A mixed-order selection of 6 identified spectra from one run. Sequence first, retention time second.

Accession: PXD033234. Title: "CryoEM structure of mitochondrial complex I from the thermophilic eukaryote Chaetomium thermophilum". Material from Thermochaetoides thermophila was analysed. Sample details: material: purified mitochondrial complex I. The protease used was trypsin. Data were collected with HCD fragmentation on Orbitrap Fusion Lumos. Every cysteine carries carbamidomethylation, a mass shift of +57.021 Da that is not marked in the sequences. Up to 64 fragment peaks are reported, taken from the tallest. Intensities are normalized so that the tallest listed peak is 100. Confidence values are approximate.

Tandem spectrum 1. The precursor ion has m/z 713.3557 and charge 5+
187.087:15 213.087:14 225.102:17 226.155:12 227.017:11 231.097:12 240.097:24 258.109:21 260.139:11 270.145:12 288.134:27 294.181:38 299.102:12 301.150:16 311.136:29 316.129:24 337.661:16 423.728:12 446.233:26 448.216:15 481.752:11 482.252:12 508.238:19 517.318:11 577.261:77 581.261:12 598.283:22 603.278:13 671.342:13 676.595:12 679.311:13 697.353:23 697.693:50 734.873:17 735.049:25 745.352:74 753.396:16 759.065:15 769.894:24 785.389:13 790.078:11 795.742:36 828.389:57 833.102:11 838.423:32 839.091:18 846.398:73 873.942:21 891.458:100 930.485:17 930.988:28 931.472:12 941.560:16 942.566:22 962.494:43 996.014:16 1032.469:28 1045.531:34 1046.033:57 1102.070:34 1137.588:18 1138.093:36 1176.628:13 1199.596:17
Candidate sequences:
1. DGKFEPATWEQALTEIAHAYQTLAPKENEFK (0.99)
Annotation: 213.087 -> internal TE-H2O, 226.155 -> internal PK, 231.097 -> internal TE, 240.097 -> internal EQ-H2O, 258.109 -> internal EQ, 260.139 -> internal TW-CO, 270.145 -> internal PAT, 288.134 -> internal TW, 294.181 -> y2, 301.150 -> b3, 316.129 -> internal WE, 337.661 -> b6++, 446.233 -> y7++, 448.216 -> b4, 481.752 -> y8++, 482.252 -> y8++ 13C, 577.261 -> b5, 581.261 -> b10++, 598.283 -> internal PKENE, 697.353 -> y18+++, 697.693 -> y18+++ 13C, 735.049 -> y19+++, 745.352 -> b7, 769.894 -> y13++, 828.389 -> b8-H2O, 838.423 -> y14++, 846.398 -> b8, 873.942 -> y15++, 891.458 -> y7, 930.485 -> y16++, 930.988 -> y16++ 13C, 962.494 -> y8, 1032.469 -> b9, 1045.531 -> y18++, 1046.033 -> y18++ 13C, 1102.070 -> y19++, 1137.588 -> y20++, 1138.093 -> y20++ 13C, 1176.628 -> y10
Retention time: 54.7 min

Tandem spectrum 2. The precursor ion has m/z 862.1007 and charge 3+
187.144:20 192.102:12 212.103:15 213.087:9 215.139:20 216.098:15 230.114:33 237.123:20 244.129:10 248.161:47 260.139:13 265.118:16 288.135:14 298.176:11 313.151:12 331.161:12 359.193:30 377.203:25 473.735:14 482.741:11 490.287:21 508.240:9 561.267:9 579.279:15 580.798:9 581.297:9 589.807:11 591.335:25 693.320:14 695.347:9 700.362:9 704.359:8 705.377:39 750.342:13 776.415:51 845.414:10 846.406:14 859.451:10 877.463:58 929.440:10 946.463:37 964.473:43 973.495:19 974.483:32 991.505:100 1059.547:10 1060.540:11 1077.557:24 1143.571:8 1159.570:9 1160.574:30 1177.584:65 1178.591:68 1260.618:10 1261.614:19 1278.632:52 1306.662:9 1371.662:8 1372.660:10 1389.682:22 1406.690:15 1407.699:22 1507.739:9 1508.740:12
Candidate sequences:
1. YTDKANGLTLTQTWNTANTLETK (0.99)
Annotation: 187.144 -> internal LT-CO, 212.103 -> internal TQ-H2O, 215.139 -> internal LT, 216.098 -> internal NT, 230.114 -> internal TQ, 237.123 -> a2, 244.129 -> internal DK, 248.161 -> y2, 260.139 -> internal TW-CO, 265.118 -> b2, 288.135 -> internal TW, 313.151 -> internal TQT-H2O, 331.161 -> internal TQT, 359.193 -> y3-H2O, 377.203 -> y3, 473.735 -> b9-H2O++, 482.741 -> b9++, 490.287 -> y4, 508.240 -> b4, 561.267 -> b5-H2O, 579.279 -> b5, 580.798 -> b11-H2O++, 581.297 -> b11-NH3++, 589.807 -> b11++, 591.335 -> y5, 693.320 -> b6, 695.347 -> b13-H2O++, 704.359 -> b13++, 705.377 -> y6, 750.342 -> b7, 776.415 -> y7, 845.414 -> b8-H2O, 846.406 -> b8-NH3, 859.451 -> y8-H2O, 877.463 -> y8, 946.463 -> b9-H2O, 964.473 -> b9, 973.495 -> y9-H2O, 974.483 -> y9-NH3, 991.505 -> y9, 1059.547 -> b10-H2O, 1060.540 -> b10-NH3, 1077.557 -> b10, 1159.570 -> y10-H2O, 1177.584 -> y10, 1178.591 -> y10 13C, 1260.618 -> y11-H2O, 1261.614 -> y11-NH3, 1278.632 -> y11, 1306.662 -> b12, 1406.690 -> y12, 1407.699 -> b13, 1507.739 -> y13, 1508.740 -> y13 13C
Retention time: 38.7 min

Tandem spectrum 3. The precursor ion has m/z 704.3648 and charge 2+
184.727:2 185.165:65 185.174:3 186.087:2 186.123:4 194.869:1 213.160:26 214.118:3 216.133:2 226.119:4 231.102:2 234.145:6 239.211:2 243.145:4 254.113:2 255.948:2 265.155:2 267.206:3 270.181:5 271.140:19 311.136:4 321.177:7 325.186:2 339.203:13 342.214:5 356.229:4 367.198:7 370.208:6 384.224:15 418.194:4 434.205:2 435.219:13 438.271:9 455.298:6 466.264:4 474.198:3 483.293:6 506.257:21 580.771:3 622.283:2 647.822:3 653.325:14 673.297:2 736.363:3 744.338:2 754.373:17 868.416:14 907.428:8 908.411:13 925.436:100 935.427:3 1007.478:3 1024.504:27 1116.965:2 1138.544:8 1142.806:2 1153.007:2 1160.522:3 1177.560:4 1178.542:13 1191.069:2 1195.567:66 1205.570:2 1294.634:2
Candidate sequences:
1. LVGNVGNTFANSSK (0.99)
Annotation: 185.165 -> a2, 186.087 -> internal AN, 186.123 -> internal NV-CO, 213.160 -> b2, 214.118 -> internal NV, 216.133 -> y2-H2O, 234.145 -> y2, 270.181 -> b3, 271.140 -> internal VGN, 321.177 -> y3, 356.229 -> a4, 367.198 -> b4-NH3, 370.208 -> internal VGNV, 384.224 -> b4, 418.194 -> y4-NH3, 434.205 -> internal NTFA, 435.219 -> y4, 455.298 -> a5, 466.264 -> b5-NH3, 483.293 -> b5, 506.257 -> y5, 647.822 -> y13++, 653.325 -> y6, 736.363 -> y7-H2O, 754.373 -> y7, 868.416 -> y8, 907.428 -> y9-H2O, 908.411 -> y9-NH3, 925.436 -> y9, 1007.478 -> y10-NH3, 1024.504 -> y10, 1138.544 -> y11, 1177.560 -> y12-H2O, 1178.542 -> y12-NH3, 1195.567 -> y12, 1294.634 -> y13
Retention time: 31.4 min

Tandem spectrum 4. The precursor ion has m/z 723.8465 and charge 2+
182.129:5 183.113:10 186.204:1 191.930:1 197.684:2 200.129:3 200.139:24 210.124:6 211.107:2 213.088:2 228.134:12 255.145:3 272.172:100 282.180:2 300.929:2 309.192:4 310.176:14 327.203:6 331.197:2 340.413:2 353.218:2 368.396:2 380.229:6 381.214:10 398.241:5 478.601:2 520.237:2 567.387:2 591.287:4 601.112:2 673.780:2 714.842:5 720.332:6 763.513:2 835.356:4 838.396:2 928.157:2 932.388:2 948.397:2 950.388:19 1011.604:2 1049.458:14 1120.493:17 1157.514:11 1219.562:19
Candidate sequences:
1. QVVAVDDEGFDPR (0.99)
Annotation: 200.139 -> a2, 210.124 -> b2-H2O, 211.107 -> b2-NH3, 213.088 -> internal DP, 228.134 -> b2, 255.145 -> y2-NH3, 272.172 -> y2, 309.192 -> b3-H2O, 310.176 -> b3-NH3, 327.203 -> b3, 380.229 -> b4-H2O, 381.214 -> b4-NH3, 398.241 -> b4, 591.287 -> y5, 714.842 -> prec-H2O++, 720.332 -> y6, 835.356 -> y7, 838.396 -> b8-H2O, 950.388 -> y8, 1049.458 -> y9, 1120.493 -> y10, 1157.514 -> b11-H2O, 1219.562 -> y11
Retention time: 34.7 min

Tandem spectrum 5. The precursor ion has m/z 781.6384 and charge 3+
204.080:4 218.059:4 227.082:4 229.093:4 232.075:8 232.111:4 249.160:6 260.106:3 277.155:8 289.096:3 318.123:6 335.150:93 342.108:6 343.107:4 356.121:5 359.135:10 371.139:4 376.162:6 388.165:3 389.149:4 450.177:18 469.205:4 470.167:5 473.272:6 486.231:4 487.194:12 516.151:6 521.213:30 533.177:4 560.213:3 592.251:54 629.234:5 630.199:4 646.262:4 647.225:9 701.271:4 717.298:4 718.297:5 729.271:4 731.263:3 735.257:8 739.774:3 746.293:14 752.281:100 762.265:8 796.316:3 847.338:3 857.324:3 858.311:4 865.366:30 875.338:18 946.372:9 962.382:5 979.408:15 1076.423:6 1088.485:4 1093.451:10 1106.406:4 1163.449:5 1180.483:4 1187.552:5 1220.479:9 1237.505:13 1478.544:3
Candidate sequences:
1. WGDQCVEACGSNNLCAADCR (0.99)
Annotation: 204.080 -> internal AC-CO, 218.059 -> internal CG, 229.093 -> internal NN, 232.075 -> internal AC, 232.111 -> internal CV-CO, 260.106 -> internal CV, 289.096 -> internal QC, 318.123 -> y2-NH3, 335.150 -> y2, 359.135 -> b3, 371.139 -> internal CVE-H2O, 388.165 -> internal QCV, 389.149 -> internal CVE, 450.177 -> y3, 470.167 -> b4-NH3, 487.194 -> b4, 521.213 -> y4, 592.251 -> y5, 630.199 -> b5-NH3, 647.225 -> b5, 718.297 -> a6, 729.271 -> b6-NH3, 735.257 -> y6-NH3, 746.293 -> b6, 752.281 -> y6, 847.338 -> a7, 857.324 -> b7-H2O, 858.311 -> b7-NH3, 865.366 -> y7, 875.338 -> b7, 946.372 -> b8, 962.382 -> y8-NH3, 979.408 -> y8, 1076.423 -> y9-NH3, 1093.451 -> y9, 1106.406 -> b9, 1163.449 -> y10-NH3, 1180.483 -> y10, 1220.479 -> y11-NH3, 1237.505 -> y11, 1478.544 -> b13
Retention time: 32.0 min

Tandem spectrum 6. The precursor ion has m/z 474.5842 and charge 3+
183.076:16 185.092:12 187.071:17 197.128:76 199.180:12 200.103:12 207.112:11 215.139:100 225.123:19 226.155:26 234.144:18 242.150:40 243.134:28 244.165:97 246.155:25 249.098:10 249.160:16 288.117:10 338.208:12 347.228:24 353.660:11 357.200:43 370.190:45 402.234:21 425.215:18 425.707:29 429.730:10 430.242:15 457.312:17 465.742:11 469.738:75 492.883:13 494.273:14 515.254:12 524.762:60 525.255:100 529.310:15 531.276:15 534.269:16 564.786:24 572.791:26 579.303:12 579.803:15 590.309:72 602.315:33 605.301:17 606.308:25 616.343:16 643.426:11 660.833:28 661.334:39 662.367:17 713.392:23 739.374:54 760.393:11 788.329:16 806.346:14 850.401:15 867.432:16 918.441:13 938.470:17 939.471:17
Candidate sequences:
1. ELLQAQHAESAPK (0.99)
Annotation: 200.103 -> internal QA, 215.139 -> a2, 225.123 -> b2-H2O, 226.155 -> y2-H2O, 242.150 -> internal LQ, 243.134 -> b2, 244.165 -> y2, 288.117 -> internal AES, 338.208 -> b3-H2O, 370.190 -> y7++, 402.234 -> y4, 425.215 -> y8-H2O++, 425.707 -> y8-NH3++, 469.738 -> y9++, 524.762 -> y10-H2O++, 525.255 -> y10-NH3++, 531.276 -> y5, 590.309 -> y11++, 602.315 -> y6, 739.374 -> y7, 850.401 -> y8-NH3, 867.432 -> y8, 938.470 -> y9, 939.471 -> y9 13C
Apparently also in the isolation window: YAPSVAPSR [z=2] - 430.242 -> y4, 529.310 -> y5, 616.343 -> y6, 713.392 -> y7
Retention time: 24.9 min